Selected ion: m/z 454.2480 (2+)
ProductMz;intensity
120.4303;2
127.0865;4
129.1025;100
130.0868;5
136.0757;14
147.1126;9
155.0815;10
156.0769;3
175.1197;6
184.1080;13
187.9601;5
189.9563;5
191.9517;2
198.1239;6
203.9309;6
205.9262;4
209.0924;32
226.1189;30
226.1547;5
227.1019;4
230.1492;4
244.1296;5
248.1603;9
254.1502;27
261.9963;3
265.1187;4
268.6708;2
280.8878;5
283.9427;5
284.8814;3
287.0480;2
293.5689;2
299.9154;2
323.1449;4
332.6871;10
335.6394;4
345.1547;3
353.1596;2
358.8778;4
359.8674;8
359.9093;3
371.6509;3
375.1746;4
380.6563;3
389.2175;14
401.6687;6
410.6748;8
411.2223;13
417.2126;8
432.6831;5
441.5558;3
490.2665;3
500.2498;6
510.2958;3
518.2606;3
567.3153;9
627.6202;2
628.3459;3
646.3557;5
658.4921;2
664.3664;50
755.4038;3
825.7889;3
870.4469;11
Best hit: unassigned

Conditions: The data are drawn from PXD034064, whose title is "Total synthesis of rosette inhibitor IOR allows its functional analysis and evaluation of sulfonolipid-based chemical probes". The peptides result from digestion with trypsin.